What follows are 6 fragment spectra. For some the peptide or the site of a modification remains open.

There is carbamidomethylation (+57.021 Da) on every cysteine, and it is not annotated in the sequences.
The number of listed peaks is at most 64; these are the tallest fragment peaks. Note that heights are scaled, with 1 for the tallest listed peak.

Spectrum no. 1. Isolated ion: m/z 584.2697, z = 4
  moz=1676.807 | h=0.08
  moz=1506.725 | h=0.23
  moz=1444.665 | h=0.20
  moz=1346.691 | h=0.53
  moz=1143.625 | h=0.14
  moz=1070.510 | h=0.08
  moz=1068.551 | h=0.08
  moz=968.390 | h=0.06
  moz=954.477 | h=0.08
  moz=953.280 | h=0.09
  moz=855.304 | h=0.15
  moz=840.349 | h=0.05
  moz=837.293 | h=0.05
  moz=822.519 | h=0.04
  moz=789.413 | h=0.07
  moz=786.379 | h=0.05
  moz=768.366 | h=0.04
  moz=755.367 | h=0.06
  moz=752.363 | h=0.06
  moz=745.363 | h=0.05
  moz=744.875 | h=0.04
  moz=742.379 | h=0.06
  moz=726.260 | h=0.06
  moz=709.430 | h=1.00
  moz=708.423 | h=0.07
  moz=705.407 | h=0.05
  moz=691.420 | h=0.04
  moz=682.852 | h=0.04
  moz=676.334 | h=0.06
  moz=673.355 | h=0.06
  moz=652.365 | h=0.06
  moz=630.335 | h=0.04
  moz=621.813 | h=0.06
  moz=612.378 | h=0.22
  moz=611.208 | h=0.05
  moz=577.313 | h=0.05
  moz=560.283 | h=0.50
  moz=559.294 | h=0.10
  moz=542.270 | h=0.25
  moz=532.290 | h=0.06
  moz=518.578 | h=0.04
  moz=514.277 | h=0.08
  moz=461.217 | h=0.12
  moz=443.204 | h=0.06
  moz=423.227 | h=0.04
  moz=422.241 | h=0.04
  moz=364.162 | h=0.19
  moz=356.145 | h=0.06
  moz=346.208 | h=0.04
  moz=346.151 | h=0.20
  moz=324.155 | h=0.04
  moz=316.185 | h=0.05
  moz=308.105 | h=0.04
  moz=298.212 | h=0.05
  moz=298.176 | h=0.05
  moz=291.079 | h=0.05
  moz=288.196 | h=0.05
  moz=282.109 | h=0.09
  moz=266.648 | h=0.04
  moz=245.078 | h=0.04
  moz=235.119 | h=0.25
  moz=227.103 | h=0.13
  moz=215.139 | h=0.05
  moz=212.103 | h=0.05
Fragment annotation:
- y2 +HK[+4.0251], 288.196
- y5 +PQV, 612.378
- y6 +P, 709.430
- y7 +L, 822.519
- b2 +HP, 235.119
- b3 +E, 364.162
- b4 +P, 461.217
- b5 +V, 560.283
- b7 +PE, 786.379
- y5-NH3 2+, 298.176
- y15-H3PO4, 1676.807
- b3-H2O, 346.151
- b4-H2O, 443.204
- b5-H2O, 542.270
- b7-H2O, 768.366
- a5, 532.290
- internal PE, 227.103
- internal ED, 245.078
- internal PEP, 324.155
- internal PEE, 356.145
- internal PPQV, 422.241
- internal PEPV, 423.227
Candidate sequences:
  HPEPVPEEGS[+79.9663]EDELPPQVHK[+4.0251]	90%
Mass error: -0.8 ppm | Bonds covered: 9 of 19 | Organism: Homo sapiens | Measured neutral mass: 2333.050 Da | Order not shown by the fragments: H1-P2, P6-E7, E8-E13, P16-V18, H19-K20

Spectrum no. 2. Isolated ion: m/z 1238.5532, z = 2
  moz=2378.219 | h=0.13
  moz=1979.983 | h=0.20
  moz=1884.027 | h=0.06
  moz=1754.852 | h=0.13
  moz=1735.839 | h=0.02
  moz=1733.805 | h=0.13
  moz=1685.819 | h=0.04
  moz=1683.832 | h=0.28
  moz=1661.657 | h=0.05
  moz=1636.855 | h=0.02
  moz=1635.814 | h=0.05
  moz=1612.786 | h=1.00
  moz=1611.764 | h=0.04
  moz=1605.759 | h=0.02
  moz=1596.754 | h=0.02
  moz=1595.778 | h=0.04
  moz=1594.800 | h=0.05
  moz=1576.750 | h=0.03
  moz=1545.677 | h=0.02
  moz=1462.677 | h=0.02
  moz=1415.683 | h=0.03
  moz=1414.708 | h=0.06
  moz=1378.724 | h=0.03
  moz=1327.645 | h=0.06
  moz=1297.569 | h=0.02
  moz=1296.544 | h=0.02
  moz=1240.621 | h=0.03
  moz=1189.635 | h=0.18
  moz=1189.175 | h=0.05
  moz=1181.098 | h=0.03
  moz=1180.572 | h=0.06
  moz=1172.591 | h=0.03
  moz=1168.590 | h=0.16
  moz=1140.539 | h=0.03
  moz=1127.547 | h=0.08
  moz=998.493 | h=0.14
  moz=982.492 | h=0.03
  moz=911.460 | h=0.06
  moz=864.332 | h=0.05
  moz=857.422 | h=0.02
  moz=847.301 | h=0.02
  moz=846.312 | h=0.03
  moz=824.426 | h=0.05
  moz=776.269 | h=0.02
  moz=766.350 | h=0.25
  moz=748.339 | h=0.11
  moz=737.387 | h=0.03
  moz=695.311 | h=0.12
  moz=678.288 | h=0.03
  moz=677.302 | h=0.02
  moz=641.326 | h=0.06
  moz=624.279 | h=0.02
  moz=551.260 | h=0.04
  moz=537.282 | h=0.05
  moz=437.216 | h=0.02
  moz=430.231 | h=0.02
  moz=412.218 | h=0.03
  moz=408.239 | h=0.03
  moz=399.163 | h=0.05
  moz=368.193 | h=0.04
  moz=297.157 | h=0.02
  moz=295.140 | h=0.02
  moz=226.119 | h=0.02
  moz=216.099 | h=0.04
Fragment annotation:
- y3 +QEK[+4.0251], 408.239
- y4 +E, 537.282
- y6 +SI, 737.387
- y7 +S, 824.426
- y8 +S, 911.460
- y9 +S, 998.493
- y10 +E, 1127.547
- y11 +L, 1240.621
- y12 +S, 1327.645
- y13 +S, 1414.708
- y15 +PT, 1612.786
- y16 +A, 1683.832
- y17 +A, 1754.852
- y19 +PQ, 1979.983
- b2 +SQ, 216.099
- b8, 864.332
- y15-H2O, 1594.800
- y15-NH3, 1595.778
- b4-H3PO4, 399.163
- b6-H3PO4, 624.279
- b7-H3PO4, 695.311
- b7-NH3, 776.269
- b8-H3PO4, 766.350
- b8-H2O, 846.312
- b8-NH3, 847.301
- internal PQ, 226.119
- internal PQA, 297.157
- internal PQAA, 368.193
Candidate sequences:
  SQNS[+79.9663]PQAAPTSSLESSSSIEQEK[+4.0251]	95%
Mass error: -1.4 ppm | Bonds covered: 15 of 22 | Organism: Homo sapiens | Measured neutral mass: 2475.092 Da | Order not shown by the fragments: S1-Q2, N3-S4, P5-Q6, P9-T10, S18-I19, Q21-K23

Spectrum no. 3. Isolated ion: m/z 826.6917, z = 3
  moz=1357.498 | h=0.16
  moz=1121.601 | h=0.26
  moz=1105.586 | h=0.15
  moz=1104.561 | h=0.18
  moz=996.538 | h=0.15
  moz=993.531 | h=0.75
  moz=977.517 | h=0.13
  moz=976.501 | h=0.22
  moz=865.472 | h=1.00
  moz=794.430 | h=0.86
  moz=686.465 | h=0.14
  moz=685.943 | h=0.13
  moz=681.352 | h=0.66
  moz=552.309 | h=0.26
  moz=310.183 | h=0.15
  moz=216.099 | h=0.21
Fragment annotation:
- y2 +ER[+6.0201], 310.183
- y4 +EI, 552.309
- y5 +E, 681.352
- y6 +L, 794.430
- y7 +A, 865.472
- y8 +Q, 993.531
- y9 +Q, 1121.601
- b11, 1357.498
- y8-NH3, 976.501
- y9-NH3, 1104.561
- internal SQ, 216.099
Candidate sequences:
  SES[+79.9663]PDHM[+15.9949]VSQYQQALEEIER[+6.0201]	65%
  SESPDHM[+15.9949]VS[+79.9663]QYQQALEEIER[+6.0201]	15%
  S[+79.9663]ESPDHM[+15.9949]VSQYQQALEEIER[+6.0201]	10%
Organism: Homo sapiens | Measured neutral mass: 2477.053 Da

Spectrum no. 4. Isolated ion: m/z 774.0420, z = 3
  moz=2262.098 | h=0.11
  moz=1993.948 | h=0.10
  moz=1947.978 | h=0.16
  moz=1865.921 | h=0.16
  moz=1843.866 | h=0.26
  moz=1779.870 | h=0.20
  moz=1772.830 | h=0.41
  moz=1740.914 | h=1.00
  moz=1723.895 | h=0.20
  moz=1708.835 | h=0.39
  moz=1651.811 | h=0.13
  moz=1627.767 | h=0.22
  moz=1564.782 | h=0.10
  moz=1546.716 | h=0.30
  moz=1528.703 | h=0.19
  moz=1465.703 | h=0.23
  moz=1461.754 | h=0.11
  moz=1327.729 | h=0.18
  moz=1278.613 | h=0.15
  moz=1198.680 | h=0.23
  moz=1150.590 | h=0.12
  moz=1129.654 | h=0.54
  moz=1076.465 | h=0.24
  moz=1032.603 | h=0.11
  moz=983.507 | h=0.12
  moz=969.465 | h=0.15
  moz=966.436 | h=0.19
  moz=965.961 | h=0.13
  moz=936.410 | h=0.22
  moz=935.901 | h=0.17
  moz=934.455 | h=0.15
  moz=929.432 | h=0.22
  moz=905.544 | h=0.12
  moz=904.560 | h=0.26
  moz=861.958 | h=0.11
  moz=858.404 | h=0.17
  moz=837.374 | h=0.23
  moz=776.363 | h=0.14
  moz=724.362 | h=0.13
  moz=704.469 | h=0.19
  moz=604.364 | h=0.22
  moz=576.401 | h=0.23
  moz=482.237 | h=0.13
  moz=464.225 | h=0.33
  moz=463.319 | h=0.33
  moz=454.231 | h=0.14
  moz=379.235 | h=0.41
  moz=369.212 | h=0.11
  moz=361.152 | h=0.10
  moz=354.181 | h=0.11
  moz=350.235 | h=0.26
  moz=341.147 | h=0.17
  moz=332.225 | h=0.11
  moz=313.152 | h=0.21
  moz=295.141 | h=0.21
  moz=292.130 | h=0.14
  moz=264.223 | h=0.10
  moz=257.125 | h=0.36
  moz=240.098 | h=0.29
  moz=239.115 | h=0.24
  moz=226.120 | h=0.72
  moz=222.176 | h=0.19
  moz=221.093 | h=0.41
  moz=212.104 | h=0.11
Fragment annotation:
- y2 +AK[+4.0251], 222.176
- y3 +Q, 350.235
- y4 +I, 463.319
- y5 +I, 576.401
- y6 +Q, 704.469
- y9 +QEA, 1032.603
- y10 +P, 1129.654
- b2 +QQ, 257.125
- b3 +P, 354.181
- b4 +Q, 482.237
- y3-H2O, 332.225
- y11-H3PO4, 1198.680
- y12-H3PO4, 1327.729
- y16-H3PO4, 1740.914
- y18-H3PO4 2+, 983.507
- b2-H2O, 239.115
- b2-NH3, 240.098
- b4-H2O, 464.225
- internal QPS-H2O, 295.141
- internal QPS, 313.152
Candidate sequences:
  QQPQPSQTES[+79.9663]PQEAQIIQAK[+4.0251]	80%
  QQPQPS[+79.9663]QTESPQEAQIIQAK[+4.0251]	10%
  QQPQPSQT[+79.9663]ESPQEAQIIQAK[+4.0251]	5%
Organism: Homo sapiens | Measured neutral mass: 2319.104 Da

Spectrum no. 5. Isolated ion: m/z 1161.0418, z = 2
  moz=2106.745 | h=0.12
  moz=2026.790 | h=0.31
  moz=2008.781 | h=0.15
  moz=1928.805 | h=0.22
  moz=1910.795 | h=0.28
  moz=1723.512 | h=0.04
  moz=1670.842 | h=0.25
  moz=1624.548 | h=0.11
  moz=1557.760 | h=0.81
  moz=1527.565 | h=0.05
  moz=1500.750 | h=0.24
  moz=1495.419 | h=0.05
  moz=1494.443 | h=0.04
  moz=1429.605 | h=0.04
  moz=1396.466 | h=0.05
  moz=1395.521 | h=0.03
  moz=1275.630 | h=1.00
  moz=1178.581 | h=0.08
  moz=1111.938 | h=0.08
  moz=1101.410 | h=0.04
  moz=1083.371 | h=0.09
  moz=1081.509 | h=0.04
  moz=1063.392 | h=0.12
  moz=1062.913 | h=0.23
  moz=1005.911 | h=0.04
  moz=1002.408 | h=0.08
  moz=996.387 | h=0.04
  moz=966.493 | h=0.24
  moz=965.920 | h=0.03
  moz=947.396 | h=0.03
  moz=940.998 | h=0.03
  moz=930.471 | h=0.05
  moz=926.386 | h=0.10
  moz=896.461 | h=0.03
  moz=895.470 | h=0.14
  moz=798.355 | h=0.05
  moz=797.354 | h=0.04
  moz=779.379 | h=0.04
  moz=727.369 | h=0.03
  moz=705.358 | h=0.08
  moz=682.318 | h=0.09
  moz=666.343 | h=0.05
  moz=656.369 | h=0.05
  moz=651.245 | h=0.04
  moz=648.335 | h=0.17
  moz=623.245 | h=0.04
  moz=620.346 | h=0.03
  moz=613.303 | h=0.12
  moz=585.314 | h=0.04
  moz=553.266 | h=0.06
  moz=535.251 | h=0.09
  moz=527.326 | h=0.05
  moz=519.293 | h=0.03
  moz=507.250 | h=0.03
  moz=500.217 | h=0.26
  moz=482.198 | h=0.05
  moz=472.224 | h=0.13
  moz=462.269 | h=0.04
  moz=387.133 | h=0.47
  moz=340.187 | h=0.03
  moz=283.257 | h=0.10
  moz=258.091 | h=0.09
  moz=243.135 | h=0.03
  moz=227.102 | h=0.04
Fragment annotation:
- y7, 727.369
- y9 +PA, 895.470
- y10 +A, 966.493
- y11 +D, 1081.509
- y12 +P, 1178.581
- y13 +P, 1275.630
- y15 +PQ, 1500.750
- y16 +G, 1557.760
- y16 2+, 779.379
- y17 +L, 1670.842
- y19 2+ +PI, 940.998
- b6, 651.245
- b6-H3PO4, 553.266
- b7-H3PO4, 666.343
- a6, 623.245
- internal PQPPD, 535.251
Candidate sequences:
  ADSS[+79.9663]PILGPQPPDAPASGTEATR[+6.0201]	75%
  ADS[+79.9663]SPILGPQPPDAPASGTEATR[+6.0201]	15%
Organism: Homo sapiens | Measured neutral mass: 2320.069 Da

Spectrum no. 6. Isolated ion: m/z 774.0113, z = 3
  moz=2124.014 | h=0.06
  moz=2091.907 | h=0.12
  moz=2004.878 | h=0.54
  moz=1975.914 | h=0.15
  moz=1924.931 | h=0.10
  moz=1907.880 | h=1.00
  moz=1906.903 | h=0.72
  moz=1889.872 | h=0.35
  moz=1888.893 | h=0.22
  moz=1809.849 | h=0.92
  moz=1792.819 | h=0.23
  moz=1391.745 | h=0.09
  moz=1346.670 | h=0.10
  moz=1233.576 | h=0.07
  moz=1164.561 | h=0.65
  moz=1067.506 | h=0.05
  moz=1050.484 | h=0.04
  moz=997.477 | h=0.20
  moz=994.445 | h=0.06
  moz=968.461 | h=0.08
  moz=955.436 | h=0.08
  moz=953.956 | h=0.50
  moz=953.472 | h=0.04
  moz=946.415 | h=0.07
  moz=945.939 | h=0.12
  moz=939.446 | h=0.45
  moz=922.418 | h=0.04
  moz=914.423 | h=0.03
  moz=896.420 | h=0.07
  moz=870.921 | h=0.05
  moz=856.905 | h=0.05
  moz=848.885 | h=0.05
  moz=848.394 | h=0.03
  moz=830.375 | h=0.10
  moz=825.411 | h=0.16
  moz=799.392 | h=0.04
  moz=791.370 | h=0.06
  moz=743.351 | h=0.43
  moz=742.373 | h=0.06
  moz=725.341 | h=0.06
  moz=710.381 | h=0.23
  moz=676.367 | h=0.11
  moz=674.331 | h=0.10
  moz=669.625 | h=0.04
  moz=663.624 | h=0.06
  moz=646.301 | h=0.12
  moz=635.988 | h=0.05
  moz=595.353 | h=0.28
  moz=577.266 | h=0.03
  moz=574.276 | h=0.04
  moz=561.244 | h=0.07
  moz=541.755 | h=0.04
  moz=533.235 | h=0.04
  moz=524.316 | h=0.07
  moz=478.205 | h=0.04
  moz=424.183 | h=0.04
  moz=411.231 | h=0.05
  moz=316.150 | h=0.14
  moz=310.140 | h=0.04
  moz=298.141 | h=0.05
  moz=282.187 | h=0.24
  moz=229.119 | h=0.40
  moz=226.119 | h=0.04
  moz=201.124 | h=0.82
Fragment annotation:
- y2 +TR[+6.0201], 282.187
- y3 +E, 411.231
- y4 +L, 524.316
- y5 +A, 595.353
- y6 +D, 710.381
- y7 +D, 825.411
- y8 +N, 939.446
- y9 +Q, 1067.506
- y10 +P, 1164.561
- y17, 2004.878
- y18 +S, 2091.907
- b2 +DL, 229.119
- b3 +S, 316.150
- y8-NH3, 922.418
- y9-NH3, 1050.484
- y10-NH3 2+, 574.276
- y11-H3PO4, 1233.576
- y12-H3PO4, 1346.670
- y13-H3PO4 2+, 742.373
- y14-H3PO4 2+, 799.392
- y15-H3PO4 2+, 856.905
- y16-H3PO4, 1809.849
- y17-H3PO4, 1906.903
- y17-H3PO4 2+, 953.956
- y18-H3PO4 2+, 997.477
- b3-H2O, 298.141
- a2, 201.124
- internal PQ, 226.119
- internal PPD, 310.140
- internal PPDN, 424.183
- internal PPDNH, 561.244
- internal PPDNHL, 674.331
Candidate sequences:
  DLSPPDNHLS[+79.9663]PQNDDALETR[+6.0201]	99%
Mass error: +0.4 ppm | Bonds covered: 11 of 19 | Organism: Homo sapiens | Measured neutral mass: 2319.012 Da | Order not shown by the fragments: D1-L2, P4-S10, T19-R20

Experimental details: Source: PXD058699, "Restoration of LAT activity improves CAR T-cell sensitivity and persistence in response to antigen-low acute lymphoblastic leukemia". Biological source: Homo sapiens. Digested with trypsin. The measurements were made on Q Exactive HF-X. The software merged each recognised isotope cluster into one peak at charge 1.